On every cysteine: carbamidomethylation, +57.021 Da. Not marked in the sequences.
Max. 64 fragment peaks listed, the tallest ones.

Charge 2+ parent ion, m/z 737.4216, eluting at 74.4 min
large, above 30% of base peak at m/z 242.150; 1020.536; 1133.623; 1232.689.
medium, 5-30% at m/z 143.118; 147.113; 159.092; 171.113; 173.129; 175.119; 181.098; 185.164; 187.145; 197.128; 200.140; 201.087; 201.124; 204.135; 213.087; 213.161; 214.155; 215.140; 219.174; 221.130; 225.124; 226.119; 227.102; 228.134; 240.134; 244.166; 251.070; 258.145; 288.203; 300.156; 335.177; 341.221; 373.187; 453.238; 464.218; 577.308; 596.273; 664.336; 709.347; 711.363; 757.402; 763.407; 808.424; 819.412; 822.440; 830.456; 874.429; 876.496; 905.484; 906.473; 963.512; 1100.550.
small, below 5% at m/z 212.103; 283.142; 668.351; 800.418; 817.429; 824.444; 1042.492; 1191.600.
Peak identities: 147.113 (y1 +K) | 204.135 (y2 +G) | 335.177 (y3 +M) | 464.218 (y4 +E) | 577.308 (y5 +L) | 664.336 (y6 +S) | 763.407 (y7 +V) | 876.496 (y8 +L) | 963.512 (y9 +S) | 1020.536 (y10 +G) | 1133.623 (y11 +L) | 1232.689 (y12 +V) | 242.150 (b2 +IQ) | 341.221 (b3 +V) | 225.124 (b2-NH3) | 214.155 (a2) | 143.118 (internal-LG-CO) | 171.113 (internal-LG) | 173.129 (internal-SL-CO) | 185.164 (internal-VL-CO) | 200.140 (internal-QV-CO) | 201.124 (internal-SL) | 213.161 (internal-VL) | 228.134 (internal-QV) | 240.134 (internal-LGS-H2O) | 258.145 (internal-LGS)
Peptide matches:
1) IQVLGSLVSLEMGK | high, 99%
Molecular formula: C65H116N16O20S; Share of listed intensity explained: 59%; Cleavages seen: 12 of 13; Protein: Alpha-aminoadipic semialdehyde dehydrogenase (ALDH7A1, P49419); Position in protein: 125-138; Neutral mass: 1472.829 Da; Order taken from the database: I1-Q2

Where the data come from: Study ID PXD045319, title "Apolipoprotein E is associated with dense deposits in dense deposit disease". Species: Homo sapiens. Conditions of this sample: material: laser-microdissected glomeruli (FFPE kidney biopsy); clinical group: C3 glomerulonephritis. The proteins had been digested by trypsin.